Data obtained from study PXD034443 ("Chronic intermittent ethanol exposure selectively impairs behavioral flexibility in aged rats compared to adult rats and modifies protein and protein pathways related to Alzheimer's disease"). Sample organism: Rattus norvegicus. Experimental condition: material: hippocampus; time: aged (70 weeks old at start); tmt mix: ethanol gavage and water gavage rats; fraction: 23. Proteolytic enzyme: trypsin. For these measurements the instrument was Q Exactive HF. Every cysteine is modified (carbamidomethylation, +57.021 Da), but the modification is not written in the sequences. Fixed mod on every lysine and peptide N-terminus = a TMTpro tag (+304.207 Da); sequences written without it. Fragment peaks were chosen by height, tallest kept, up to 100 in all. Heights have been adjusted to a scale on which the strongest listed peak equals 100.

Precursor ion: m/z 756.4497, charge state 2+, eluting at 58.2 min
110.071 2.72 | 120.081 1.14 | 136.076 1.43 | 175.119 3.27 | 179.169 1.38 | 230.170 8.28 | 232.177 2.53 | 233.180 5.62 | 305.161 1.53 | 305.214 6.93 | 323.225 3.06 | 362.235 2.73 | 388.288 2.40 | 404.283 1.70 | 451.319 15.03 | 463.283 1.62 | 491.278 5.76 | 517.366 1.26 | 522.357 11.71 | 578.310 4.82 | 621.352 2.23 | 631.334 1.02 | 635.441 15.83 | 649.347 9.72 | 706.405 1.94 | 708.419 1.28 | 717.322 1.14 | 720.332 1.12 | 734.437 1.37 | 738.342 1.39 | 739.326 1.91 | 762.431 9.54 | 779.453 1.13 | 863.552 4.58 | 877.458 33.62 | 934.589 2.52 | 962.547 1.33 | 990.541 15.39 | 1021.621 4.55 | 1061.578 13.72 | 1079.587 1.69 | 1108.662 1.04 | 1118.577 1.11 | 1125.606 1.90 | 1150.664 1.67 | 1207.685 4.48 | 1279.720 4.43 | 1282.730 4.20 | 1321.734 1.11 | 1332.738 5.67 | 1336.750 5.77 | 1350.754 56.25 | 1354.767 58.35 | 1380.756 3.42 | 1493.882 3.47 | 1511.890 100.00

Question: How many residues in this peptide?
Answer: It contains 9 residues.

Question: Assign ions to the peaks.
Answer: 305.214 cleaved tag; 362.235 b1; 451.319 y1; 463.283 a2; 491.278 b2; 522.357 y2; 578.310 b3; 621.352 a4; 631.334 b4-H2O; 635.441 y3; 649.347 b4; 734.437 a5; 762.431 b5; 863.552 y5; 877.458 b6; 934.589 y6; 962.547 a7; 990.541 b7; 1021.621 y7; 1061.578 b8; 1150.664 y8; 1511.890 precursor

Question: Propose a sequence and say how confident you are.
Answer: GESALDLAK, probability 99%

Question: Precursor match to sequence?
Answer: The computed m/z is 756.4499; the error is therefore -0.2 ppm.

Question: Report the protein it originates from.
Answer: Palmitoyltransferase ZDHHC17 (Zdhhc17, E9PTT0), residues 248 to 256.

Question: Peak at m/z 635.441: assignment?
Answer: The signal at m/z 635.441 corresponds to y3, namely the last 3 residues (LAK), charge 1+.

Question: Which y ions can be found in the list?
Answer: y1, y2, y3, y5, y6, y7 and y8.